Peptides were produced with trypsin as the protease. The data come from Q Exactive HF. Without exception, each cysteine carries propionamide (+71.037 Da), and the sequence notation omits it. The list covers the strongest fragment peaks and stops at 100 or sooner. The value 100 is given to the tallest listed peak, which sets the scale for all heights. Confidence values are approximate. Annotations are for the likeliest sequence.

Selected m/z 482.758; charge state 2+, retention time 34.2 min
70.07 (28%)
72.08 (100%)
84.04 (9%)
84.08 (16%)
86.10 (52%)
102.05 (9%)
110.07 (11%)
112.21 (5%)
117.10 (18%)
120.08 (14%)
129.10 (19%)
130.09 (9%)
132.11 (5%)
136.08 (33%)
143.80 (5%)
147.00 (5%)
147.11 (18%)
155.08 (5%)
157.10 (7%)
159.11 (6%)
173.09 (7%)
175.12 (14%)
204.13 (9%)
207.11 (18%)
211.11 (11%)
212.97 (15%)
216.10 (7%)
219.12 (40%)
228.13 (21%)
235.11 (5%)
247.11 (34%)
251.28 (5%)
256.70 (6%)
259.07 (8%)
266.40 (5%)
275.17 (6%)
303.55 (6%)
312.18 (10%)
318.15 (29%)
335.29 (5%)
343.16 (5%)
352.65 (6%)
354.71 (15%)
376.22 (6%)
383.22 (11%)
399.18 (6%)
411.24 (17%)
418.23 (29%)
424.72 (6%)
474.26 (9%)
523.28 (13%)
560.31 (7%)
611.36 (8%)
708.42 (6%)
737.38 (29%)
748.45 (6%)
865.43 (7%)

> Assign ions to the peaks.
{"V immonium": 72.08, "y7": 737.38, "b2": 228.13, "y1-18": 129.10, "y1": 147.11, "K-17 immonium": 84.08, "F immonium": 120.08, "y5": 523.28, "b2-17": 211.11, "Q-17 immonium": 84.04, "y2": 204.13, "y1-17": 130.09, "y8": 865.43, "y3": 275.17, "y4": 376.22, "b3": 343.16}

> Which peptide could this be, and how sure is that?
VQDVFTAGK (99%)

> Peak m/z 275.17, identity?
Identity of m/z 275.17: y3 - the last 3 residues (AGK), charge 1+.

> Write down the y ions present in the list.
y1, y2, y3, y4, y5, y7 and y8.

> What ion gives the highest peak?
The peak at m/z 72.08 is the ion V immonium, which here means the immonium ion of valine.

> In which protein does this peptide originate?
Solute carrier family 7 member 8 (SLC7A8, A0AAA9TJG6), residues 183 to 191.